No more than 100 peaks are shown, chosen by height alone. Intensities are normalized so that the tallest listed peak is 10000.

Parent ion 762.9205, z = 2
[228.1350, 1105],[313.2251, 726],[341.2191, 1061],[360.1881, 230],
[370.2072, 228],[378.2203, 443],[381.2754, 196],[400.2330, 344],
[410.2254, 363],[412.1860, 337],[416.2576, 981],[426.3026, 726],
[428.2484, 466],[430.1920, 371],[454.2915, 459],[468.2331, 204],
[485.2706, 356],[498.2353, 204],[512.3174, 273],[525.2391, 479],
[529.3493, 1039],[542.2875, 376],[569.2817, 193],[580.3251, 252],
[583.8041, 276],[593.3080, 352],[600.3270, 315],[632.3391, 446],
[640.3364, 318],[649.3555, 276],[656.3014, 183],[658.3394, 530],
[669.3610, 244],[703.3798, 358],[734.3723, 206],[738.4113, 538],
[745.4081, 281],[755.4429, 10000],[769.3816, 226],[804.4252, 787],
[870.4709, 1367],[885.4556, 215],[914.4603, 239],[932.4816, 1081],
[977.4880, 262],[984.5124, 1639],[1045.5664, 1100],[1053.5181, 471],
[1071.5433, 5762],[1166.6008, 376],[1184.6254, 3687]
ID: GGLILSNDPELGK[+56.0262]R, strong
Mods: propionylation on K13 | Elemental formula: C66H113N19O22 | Monoisotopic mass: 1523.8308 Da | Precursor error: -2.8 ppm
Fragment ions:
ion	m/z
y(6)+	755.4429
y(9)+	1071.5433
y(10)+	1184.6254
y(8)+	984.5124
y(7)+	870.4709
b(3)+	228.1350
b(4)+	341.2191
y(4)+	529.3493
y(3)+	416.2576
a(4)+	313.2251
y(6)-NH3+	738.4113
internal ILSN	428.2484
b(12)+	1166.6008
internal LSND	430.1920
y(11)++	649.3555
y(4)-NH3+	512.3174

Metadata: The proteins were cleaved with trypsin.